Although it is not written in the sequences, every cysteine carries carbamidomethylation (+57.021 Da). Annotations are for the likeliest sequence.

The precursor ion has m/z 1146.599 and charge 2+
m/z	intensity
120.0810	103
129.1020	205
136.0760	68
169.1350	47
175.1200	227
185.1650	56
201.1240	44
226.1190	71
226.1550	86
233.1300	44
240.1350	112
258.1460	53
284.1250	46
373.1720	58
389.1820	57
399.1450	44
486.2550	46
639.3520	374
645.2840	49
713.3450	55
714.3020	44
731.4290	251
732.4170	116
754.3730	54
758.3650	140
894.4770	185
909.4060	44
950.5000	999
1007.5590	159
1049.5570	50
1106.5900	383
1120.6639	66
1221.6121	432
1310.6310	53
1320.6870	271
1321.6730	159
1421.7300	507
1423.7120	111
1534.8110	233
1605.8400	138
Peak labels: Y immonium 136.08, y1 175.12, b2 201.12, b3-H2O 240.14, b3 258.15, int(SGVE) 373.17, b5 486.26, y5 639.35, y6 754.37, b8 758.37, y8 950.50, y9 1049.56, y10 1106.59, y11 1221.61, y12 1320.69, y13 1421.73, y14 1534.81, y15 1605.84
Leading candidate: ISGVESNALTVDGVPVDSYLTR, probability 99%
Mods: none; Chemical formula: C99H162N26O36; Calculated monoisotopic mass: 2291.1645 Da; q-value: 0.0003; Protein: V-type proton ATPase subunit C (VHA-C, Q9SDS7); Residues: 83-104; Species: Arabidopsis thaliana

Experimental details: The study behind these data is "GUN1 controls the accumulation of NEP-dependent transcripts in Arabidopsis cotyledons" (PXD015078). The biological source of the sample is Arabidopsis thaliana. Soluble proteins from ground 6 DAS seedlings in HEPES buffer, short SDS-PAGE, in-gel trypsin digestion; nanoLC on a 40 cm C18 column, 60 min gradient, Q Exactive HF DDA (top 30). Recorded for this sample: strain: Col-0; genotype: wild type; material: seedlings (cotyledons); treatment: none (no lincomycin); time: 6 days after sowing; extract: soluble protein fraction. Enzyme used for proteolysis: trypsin.